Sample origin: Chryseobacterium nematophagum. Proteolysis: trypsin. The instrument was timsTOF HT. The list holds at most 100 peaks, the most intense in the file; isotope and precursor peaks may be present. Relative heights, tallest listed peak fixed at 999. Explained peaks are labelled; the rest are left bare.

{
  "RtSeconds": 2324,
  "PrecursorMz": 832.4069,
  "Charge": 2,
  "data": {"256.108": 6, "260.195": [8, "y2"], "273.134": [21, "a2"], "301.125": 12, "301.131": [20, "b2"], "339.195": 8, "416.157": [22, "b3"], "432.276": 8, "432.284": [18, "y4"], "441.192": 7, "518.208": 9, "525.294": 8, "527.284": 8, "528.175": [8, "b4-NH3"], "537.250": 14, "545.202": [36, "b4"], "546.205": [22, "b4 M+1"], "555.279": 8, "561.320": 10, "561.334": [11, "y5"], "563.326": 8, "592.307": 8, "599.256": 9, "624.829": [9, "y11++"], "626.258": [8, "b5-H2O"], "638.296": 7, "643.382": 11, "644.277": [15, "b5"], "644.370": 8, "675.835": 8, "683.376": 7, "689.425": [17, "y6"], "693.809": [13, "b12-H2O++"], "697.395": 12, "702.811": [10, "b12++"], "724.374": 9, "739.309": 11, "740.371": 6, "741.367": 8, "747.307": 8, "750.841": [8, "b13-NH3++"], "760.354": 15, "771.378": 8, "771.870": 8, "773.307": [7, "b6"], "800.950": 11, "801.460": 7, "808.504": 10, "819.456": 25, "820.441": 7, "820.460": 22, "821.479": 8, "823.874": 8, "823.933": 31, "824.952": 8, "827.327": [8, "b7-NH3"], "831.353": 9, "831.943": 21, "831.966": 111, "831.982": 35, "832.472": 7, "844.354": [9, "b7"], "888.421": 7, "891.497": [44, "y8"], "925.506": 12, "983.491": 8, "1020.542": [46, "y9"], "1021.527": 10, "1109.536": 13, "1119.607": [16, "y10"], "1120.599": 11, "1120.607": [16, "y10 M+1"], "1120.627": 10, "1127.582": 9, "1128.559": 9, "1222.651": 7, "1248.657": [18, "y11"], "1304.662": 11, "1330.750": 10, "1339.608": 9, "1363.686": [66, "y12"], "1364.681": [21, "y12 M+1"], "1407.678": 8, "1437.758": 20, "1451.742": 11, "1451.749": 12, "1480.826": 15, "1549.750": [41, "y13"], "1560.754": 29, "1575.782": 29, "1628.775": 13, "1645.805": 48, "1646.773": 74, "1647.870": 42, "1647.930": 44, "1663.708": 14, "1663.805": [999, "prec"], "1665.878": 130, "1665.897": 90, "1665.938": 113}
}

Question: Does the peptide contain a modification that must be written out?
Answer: None to report.

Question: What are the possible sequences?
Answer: NWDEVEAMKEATLK
Posterior probability: 0.99

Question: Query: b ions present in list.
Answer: b2, b3, b4, b5, b6, b7 and b12.

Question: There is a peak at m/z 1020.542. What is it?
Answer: The peak at m/z 1020.542 is y9: the last 9 residues (EAMKEATLK), charge 1+.

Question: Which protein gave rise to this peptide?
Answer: SDR family oxidoreductase (D1632_04455, A0A3M7LD36), residues 77 to 90.

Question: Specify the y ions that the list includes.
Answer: y2, y4, y5, y6, y8, y9, y10, y11, y12 and y13.